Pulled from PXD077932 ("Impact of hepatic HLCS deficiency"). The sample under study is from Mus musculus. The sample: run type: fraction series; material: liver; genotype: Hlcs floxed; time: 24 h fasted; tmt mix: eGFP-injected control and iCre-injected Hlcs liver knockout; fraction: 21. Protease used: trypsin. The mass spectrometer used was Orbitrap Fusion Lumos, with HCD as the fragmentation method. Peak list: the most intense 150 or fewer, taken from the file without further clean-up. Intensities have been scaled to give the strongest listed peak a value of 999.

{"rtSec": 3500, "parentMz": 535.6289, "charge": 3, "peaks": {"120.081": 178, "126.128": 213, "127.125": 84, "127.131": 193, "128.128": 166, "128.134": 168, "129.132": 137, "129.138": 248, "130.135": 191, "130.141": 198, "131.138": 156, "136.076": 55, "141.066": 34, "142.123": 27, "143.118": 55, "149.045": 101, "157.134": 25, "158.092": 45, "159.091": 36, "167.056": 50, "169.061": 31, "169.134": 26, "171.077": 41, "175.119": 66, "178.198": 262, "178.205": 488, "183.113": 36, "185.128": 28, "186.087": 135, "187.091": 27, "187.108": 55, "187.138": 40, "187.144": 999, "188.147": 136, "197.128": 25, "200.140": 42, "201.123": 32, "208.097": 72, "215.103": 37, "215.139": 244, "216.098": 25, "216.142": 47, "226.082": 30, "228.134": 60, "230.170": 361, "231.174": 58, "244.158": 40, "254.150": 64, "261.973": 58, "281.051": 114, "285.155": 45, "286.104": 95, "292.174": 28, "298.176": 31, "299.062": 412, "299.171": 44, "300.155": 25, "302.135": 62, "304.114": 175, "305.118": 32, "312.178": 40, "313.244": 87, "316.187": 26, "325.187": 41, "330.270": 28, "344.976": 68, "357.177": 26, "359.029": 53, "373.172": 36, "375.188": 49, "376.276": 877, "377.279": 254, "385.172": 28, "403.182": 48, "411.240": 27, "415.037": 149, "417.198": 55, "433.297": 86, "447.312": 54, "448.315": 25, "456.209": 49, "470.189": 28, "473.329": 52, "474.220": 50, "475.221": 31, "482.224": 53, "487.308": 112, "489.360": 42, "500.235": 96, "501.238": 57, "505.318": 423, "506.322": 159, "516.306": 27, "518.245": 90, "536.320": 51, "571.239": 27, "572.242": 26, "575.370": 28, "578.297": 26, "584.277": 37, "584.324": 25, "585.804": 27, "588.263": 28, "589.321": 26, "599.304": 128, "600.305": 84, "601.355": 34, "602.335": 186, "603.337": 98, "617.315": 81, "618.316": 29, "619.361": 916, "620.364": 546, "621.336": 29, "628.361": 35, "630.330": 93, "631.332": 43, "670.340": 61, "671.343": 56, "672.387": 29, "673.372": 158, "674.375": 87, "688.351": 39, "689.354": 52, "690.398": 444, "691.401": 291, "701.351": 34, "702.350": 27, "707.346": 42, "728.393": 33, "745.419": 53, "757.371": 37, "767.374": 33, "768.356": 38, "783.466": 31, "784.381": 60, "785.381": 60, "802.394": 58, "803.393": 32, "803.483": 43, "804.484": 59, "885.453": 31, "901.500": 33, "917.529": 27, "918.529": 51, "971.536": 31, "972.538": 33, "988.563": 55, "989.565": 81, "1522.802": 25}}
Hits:
#1 TLTSDVANLANEK(tmt), 99%
Modified residues: a TMT 6/10/11-plex tag on K13
Formula: C65[13C]4H118N17[15N]O25
Monoisotopic mass: 1603.8620 Da
Mass error: +1.8 ppm
Bond coverage: 10 of 12
From protein: Rho-associated protein kinase 2 (Rock2, P70336)
Location: 977-989
Neutral mass: 1603.865 Da
Annotated peaks: tag reporter (126.128), tag reporter (127.125), tag reporter (127.131), tag reporter (128.128), tag reporter (128.134), tag reporter (129.132), tag reporter (129.138), tag reporter (130.135), tag reporter (130.141), tag reporter (131.138), int LA-CO (157.134), int AN-CO (158.092), int LA (185.128), int AN (186.087), int AN 13C (187.091), int DV-CO (187.108), a2 (187.144), a2 13C (188.147), b2-H2O (197.128), int NL-CO (200.140), int DV (215.103), b2 (215.139), b2 13C (216.142), int NL (228.134), whole tag (230.170), whole tag 13C (231.174), y2-H2O++ (244.158), int VAN (285.155), int TSD-H2O (286.104), b3-H2O (298.176), int ANL (299.171), int SDV (302.135), int TSD (304.114), int TSD 13C (305.118), b3 (316.187), int SDVA (373.172), y1 (376.276), y1 13C (377.279), int TSDV (403.182), int LTSD (417.198), y2-H2O (487.308), b5-H2O (500.235), b5-H2O 13C (501.238), y2 (505.318), y2 13C (506.322), b5 (518.245), a6 (589.321), b6-H2O (599.304), b6-H2O 13C (600.305), y3-H2O (601.355), y3-NH3 (602.335), y3-NH3 13C (603.337), b6 (617.315), b6 13C (618.316), y3 (619.361), y3 13C (620.364), b7-H2O (670.340), y4-H2O (672.387), y4-NH3 (673.372), y4-NH3 13C (674.375), b7 (688.351), y4 (690.398), y4 13C (691.401), b8-H2O (784.381), b8-H2O 13C (785.381), b8 (802.394), b8 13C (803.393), y5 (803.483), y6 (917.529), y7-NH3 (971.536), y7-NH3 13C (972.538), y7 (988.563)